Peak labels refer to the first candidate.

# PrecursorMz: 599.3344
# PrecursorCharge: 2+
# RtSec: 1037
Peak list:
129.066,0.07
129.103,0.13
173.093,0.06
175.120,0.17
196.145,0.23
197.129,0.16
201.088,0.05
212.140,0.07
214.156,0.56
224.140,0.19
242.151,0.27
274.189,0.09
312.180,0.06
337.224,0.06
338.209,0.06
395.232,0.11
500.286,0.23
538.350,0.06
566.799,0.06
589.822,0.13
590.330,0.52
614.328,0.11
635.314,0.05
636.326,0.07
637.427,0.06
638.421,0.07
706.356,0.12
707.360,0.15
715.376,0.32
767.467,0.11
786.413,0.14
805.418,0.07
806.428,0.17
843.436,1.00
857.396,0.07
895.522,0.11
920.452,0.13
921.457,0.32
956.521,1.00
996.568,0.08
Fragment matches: y1 +R = 175.120; y2 +V = 274.189; y4 +PE = 500.286; y5 +N = 614.328; y6 +T = 715.376; y7 +A = 786.413; y8 +G = 843.436; y9 +I = 956.521; b2 +QI = 242.151; b2-H2O = 224.140; b3-H2O = 337.224; b3-NH3 = 338.209; b4-NH3 = 395.232; a2 = 214.156; prec-H2O++ = 590.330; internal GA = 129.066; internal AT = 173.093
Best match: QIIGATNPEVR (99%)
Elemental formula: C51H88N16O17
Theoretical neutral mass: 1196.6513 Da
Mass error: +2.4 ppm
Intensity explained: 66%

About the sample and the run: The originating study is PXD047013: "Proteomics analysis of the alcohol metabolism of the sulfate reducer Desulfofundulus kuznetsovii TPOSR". The origin of the sample is Desulfofundulus sp. TPOSR. Proteins were subjected to digestion with trypsin. Instrument: Orbitrap Exploris 480, HCD.